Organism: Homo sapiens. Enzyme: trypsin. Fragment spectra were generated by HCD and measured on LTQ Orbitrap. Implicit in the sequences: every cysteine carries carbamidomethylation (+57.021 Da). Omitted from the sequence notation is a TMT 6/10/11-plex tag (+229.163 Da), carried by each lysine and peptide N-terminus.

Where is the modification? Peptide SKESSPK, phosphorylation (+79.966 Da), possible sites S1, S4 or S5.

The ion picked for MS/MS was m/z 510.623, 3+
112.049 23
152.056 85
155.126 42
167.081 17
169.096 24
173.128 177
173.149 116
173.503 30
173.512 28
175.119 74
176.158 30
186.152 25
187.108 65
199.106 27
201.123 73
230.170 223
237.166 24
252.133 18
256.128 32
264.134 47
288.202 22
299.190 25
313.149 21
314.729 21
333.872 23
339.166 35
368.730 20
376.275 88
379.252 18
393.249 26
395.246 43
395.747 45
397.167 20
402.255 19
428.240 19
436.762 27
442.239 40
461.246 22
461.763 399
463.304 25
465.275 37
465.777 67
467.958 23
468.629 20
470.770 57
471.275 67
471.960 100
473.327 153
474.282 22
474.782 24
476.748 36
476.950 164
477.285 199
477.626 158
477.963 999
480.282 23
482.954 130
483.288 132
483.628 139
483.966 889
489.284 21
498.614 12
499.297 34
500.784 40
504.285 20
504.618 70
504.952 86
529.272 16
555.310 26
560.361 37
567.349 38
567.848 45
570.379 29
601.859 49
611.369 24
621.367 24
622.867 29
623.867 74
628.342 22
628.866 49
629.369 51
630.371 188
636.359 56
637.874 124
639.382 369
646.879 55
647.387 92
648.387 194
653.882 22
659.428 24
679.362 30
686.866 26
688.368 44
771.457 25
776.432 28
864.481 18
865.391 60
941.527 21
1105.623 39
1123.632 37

The evidence from b3++ at 442.239, y6++ at 567.349 and y4 at 647.387 fits S1 and not S4. Fits S1, not S5: b3++ at 442.239, y6++ at 567.349 and y4 at 647.387. Site: S1. Peptide: S(ph)KESSPK.

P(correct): 99%
Peak identities: 230.170 is tag ion, 237.166 is y2++, 376.275 is y1, 393.249 is b3-H3PO4++, 397.167 is b1, 436.762 is b4-H3PO4++, 442.239 is b3++, 473.327 is y2, 476.748 is b4-H2O++, 477.963 is p-H3PO4+++, 480.282 is b5-H3PO4++, 504.618 is p-H2O+++, 504.952 is p-NH3+++, 529.272 is b5++, 560.361 is y3, 567.349 is y6++, 567.848 is y6++ 13C, 630.371 is y4-NH3, 647.387 is y4, 776.432 is y5